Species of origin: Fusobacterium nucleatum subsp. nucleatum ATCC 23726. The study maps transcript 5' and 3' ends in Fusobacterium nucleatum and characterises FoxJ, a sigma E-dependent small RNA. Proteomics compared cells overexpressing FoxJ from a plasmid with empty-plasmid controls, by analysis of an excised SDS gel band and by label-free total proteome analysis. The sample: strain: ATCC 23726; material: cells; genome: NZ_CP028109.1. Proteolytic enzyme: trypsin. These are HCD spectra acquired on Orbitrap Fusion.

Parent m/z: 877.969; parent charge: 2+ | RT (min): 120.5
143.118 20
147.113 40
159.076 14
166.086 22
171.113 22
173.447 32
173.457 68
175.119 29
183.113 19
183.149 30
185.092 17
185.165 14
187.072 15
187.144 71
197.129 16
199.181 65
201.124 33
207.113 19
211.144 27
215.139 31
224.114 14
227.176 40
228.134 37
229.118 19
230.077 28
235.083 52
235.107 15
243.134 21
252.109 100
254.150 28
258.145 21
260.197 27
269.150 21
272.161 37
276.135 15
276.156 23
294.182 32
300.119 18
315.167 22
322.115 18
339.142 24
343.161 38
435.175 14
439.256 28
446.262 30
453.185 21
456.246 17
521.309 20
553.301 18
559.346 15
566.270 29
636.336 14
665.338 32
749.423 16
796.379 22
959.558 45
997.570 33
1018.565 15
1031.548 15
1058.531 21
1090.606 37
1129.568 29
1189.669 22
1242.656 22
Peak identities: 147.113 (y1); 294.182 (y2); 521.309 (y4); 636.336 (y5); 749.423 (y6); 959.558 (y8); 1090.606 (y9); 1189.669 (y10); 252.109 (b2); 339.142 (b3); 453.185 (b4); 566.270 (b5); 665.338 (b6); 796.379 (b7); 235.083 (b2-NH3); 322.115 (b3-NH3); 435.175 (b4-H2O); 224.114 (a2); 315.167 (int. SNI); 343.161 (int. IDN); 439.256 (int. PIID); 456.246 (int. IIDN); 553.301 (int. PIIDN)
Top hit: NHSNIVMPIIDNLFK
Estimated confidence: secure, 99%
PTMs: none; Theoretical neutral mass: 1753.9185 Da; Explained intensity: 38%; Precursor neutral mass: 1753.923 Da; Order not shown by the fragments: N1-H2, P8-I9, N12-L13